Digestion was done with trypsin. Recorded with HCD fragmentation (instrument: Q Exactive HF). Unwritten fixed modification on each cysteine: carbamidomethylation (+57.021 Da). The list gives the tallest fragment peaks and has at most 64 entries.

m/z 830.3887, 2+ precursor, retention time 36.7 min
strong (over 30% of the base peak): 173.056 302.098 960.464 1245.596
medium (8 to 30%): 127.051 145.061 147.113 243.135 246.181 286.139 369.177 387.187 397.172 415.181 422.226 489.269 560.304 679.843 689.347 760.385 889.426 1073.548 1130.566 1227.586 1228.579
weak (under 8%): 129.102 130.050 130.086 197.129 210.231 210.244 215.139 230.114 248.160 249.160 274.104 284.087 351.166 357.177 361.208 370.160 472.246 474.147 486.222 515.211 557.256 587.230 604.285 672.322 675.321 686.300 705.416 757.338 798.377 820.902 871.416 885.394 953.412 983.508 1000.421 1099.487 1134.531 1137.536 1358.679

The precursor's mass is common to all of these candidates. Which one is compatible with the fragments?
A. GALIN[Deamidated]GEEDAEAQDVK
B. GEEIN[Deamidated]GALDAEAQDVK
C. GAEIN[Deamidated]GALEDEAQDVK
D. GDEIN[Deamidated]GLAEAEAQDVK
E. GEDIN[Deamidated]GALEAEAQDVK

Candidate D. b and y ions that find a matching peak: 7 for A, 7 for B, 7 for C, 18 for D and 16 for E.

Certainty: 0.99
Ion assignments:
y1-H2O	129.102
y1-NH3	130.086
a2	145.061
y1	147.113
b2	173.056
int. EI-CO	215.139
int. EI	243.135
y2	246.181
a3	274.104
b3-H2O	284.087
int. IN[Deamidated]G	286.139
b3	302.098
int. N[Deamidated]GLA	357.177
y3	361.208
a4	387.187
b4-H2O	397.172
b4	415.181
y4	489.269
y5	560.304
b6	587.230
y6-NH3	672.322
y13²⁺	679.843
y6	689.347
y7	760.385
y8-H2O	871.416
y8	889.426
y9	960.464
y10	1073.548
y11	1130.566
y12-H2O	1227.586
y12-NH3	1228.579
y12	1245.596
y13	1358.679